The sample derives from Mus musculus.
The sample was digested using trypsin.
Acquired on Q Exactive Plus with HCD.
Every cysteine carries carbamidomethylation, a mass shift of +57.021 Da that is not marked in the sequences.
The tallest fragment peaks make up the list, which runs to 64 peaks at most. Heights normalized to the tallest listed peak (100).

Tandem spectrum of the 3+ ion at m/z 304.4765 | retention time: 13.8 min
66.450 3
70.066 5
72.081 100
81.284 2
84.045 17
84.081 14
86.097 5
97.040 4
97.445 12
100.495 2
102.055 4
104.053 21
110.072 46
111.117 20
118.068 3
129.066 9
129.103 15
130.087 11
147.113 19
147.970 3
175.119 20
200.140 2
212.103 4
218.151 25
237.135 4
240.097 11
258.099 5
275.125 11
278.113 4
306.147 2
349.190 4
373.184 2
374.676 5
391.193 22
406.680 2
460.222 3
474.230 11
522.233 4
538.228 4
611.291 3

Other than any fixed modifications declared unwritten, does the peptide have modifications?
Yes, record oxidation on M4.

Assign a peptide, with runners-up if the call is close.
VHHM[+15.9949]SER, almost certain

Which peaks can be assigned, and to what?
imm. V: 72.081
imm. E-H2O: 84.045
imm. E: 102.055
imm. M: 104.053
imm. H: 110.072
y1+: 175.119
b2+: 237.135
HH internal: 275.125
y3-H2O+: 373.184
y6-CH4SO++: 374.676
y3+: 391.193
y6++: 406.680
y4-CH4SO+: 474.230
y4+: 538.228
y5-CH4SO+: 611.291

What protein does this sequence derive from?
BTB/POZ domain-containing protein KCTD6 (Kctd6, Q8BNL5), residues 210 to 216.